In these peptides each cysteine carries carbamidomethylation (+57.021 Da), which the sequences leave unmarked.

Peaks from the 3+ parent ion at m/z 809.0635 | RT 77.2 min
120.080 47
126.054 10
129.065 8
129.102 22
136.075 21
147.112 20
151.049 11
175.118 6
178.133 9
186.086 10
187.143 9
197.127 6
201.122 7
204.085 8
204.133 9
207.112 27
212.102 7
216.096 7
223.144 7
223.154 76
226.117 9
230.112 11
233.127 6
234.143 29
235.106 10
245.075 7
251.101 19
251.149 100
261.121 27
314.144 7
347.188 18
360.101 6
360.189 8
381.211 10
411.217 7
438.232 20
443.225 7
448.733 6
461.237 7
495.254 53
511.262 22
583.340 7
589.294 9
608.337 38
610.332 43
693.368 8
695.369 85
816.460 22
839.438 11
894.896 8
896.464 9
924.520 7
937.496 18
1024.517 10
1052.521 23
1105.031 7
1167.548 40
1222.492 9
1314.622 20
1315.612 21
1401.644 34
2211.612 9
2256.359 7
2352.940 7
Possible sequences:
1. HIPYVTQGQSFDDEISLGGFSK	confident, 99%
Modified residues: none
Calculated monoisotopic mass: 2424.1598 Da
Source protein: Pheromone a factor receptor (STE3, P06783)
Identified fragments: 120.080 [Imm-F] | 129.102 [y(1)-H2O] | 136.075 [Imm-Y] | 147.112 [y(1)] | 186.086 [QG internal] | 201.122 [VT internal] | 207.112 [SF-CO internal] | 212.102 [TQ-H2O internal] | 216.096 [QS internal] | 223.154 [a(2)] | 230.112 [TQ internal] | 233.127 [PY-CO internal] | 234.143 [y(2)] | 235.106 [SF internal] | 245.075 [DE internal] | 251.149 [b(2)] | 261.121 [PY internal] | 314.144 [QGQ internal] | 347.188 [b(6)-H2O^2+] | 360.101 [DDE internal] | 360.189 [PYV internal] | 381.211 [y(3)] | 411.217 [b(7)-H2O^2+] | 438.232 [y(4)] | 448.733 [b(8)^2+] | 461.237 [PYVT internal] | 495.254 [y(5)] | 511.262 [b(4)] | 589.294 [PYVTQ internal] | 608.337 [y(6)] | 610.332 [b(5)] | 693.368 [b(6)-H2O] | 695.369 [y(7)] | 839.438 [b(7)] | 896.464 [b(8)] | 937.496 [y(9)] | 1024.517 [b(9)] | 1052.521 [y(10)] | 1167.548 [y(11)] | 1314.622 [y(12)] | 1401.644 [y(13)]

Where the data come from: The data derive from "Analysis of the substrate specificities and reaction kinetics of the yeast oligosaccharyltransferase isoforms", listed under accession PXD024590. Origin (species): Saccharomyces cerevisiae. Recorded for this sample: strain: BY4742 derivative; material: purified oligosaccharyltransferase complex; genotype: OST3 complex only (ost6 deletion, OST3 overexpression, OST4-1D4 tag); extract: tryptic peptides, EndoH deglycosylated. Proteins were subjected to digestion with trypsin. Precursors were fragmented using HCD; instrument: Q Exactive.